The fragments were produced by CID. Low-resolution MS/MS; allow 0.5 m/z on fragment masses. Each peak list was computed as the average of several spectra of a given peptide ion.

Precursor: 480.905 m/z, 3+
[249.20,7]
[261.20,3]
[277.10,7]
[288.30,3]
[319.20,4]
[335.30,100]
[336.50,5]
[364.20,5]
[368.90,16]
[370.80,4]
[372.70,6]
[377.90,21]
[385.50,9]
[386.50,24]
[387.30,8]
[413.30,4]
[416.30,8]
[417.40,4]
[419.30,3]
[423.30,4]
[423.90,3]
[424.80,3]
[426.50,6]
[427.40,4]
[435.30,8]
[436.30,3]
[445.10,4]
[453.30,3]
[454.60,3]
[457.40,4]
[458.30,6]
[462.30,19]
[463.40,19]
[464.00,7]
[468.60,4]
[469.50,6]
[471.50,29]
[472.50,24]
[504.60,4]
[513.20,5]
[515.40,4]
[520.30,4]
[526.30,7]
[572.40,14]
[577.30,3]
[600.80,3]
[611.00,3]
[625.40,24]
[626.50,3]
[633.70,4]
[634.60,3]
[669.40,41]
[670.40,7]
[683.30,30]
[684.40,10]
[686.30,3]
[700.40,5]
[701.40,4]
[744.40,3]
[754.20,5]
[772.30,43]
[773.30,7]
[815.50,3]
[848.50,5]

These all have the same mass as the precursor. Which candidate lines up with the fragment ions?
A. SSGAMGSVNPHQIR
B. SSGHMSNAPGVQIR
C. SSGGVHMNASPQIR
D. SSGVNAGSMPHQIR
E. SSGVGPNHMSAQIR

B, peptide SSGHMSNAPGVQIR.

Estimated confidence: confident
Matched peaks:
y6^2	335.30
y7^2	370.80
b8-18^2	377.90
b8^2	386.50
y3	416.30
y9-18^2	462.30
y9^2	471.50
b11^2	513.20
y4	515.40
y5	572.40
b12^2	577.30
y6	669.40
y6 M+1	670.40
b7-18	683.30
b7-18 M+1	684.40
b8	772.30
b8 M+1	773.30